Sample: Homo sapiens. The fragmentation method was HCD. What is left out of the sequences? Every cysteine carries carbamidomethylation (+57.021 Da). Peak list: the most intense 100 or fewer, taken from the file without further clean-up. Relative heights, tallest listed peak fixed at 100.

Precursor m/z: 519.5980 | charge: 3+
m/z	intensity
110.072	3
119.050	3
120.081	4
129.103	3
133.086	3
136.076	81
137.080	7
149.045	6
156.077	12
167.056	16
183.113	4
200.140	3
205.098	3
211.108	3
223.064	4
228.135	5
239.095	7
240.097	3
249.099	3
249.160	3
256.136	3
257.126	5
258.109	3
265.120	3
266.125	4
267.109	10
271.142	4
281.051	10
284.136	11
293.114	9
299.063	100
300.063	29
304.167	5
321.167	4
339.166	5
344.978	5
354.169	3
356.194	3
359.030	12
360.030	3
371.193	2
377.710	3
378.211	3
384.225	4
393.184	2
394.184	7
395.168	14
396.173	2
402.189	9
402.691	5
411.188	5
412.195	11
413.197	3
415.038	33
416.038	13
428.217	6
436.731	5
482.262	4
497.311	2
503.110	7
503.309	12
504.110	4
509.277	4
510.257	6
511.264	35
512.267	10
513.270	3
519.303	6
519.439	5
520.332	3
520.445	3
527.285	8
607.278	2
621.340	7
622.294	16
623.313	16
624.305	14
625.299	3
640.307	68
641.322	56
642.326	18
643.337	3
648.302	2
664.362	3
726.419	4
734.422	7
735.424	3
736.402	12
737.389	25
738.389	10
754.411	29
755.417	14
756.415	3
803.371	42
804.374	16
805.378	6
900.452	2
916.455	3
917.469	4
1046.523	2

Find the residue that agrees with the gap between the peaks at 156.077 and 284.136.
Taking the difference yields 128.059, in agreement with glutamine (Q), residue mass 128.059.

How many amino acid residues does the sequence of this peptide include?
13 residues in total.

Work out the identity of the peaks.
110.07 [immonium H]; 136.08 [immonium Y]; 137.08 [immonium Y 13C]; 156.08 [y1]; 200.14 [internal NL-CO]; 228.14 [internal NL]; 256.14 [y4(2+)]; 257.13 [internal QQ]; 258.11 [b2]; 265.12 [internal YE-CO]; 266.13 [y2-H2O]; 267.11 [y2-NH3]; 271.14 [internal GVN]; 284.14 [y2]; 293.11 [internal YE]; 354.17 [b3-NH3]; 356.19 [internal VQQ]; 371.19 [b3]; 384.23 [internal LGVN]; 393.18 [y6-H2O(2+)]; 394.18 [y3-H2O]; 395.17 [y3-NH3]; 396.17 [y3-NH3 13C]; 402.19 [y6(2+)]; 402.69 [y6(2+) 13C]; 411.19 [b4-NH3]; 412.20 [y3]; 413.20 [y3 13C]; 428.22 [b4]; 509.28 [b5-H2O]; 510.26 [b5-NH3]; 511.26 [y4]; 512.27 [y4 13C]; 513.27 [y4 13C2]; 527.29 [b5]; 622.29 [y5-H2O]; 623.31 [b6-H2O]; 624.31 [b6-NH3]; 640.31 [y5]; 641.32 [b6]; 642.33 [b6 13C]; 726.42 [a7]; 736.40 [b7-H2O]; 737.39 [b7-NH3]; 738.39 [b7-NH3 13C]; 754.41 [b7]; 755.42 [b7 13C]; 756.42 [b7 13C2]; 803.37 [y6]; 804.37 [y6 13C]; 805.38 [y6 13C2]; 900.45 [b8-NH3]; 916.46 [y7]; 917.47 [b8]; 1046.52 [b9]

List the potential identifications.
QELGVNLYEVQQH
Probability correct: 99%

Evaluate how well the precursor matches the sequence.
From the calculated m/z, 519.5950, an error of +5.8 ppm follows.

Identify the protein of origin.
Coiled-coil domain-containing protein 40 (CCDC40, Q4G0X9), residues 325 to 337.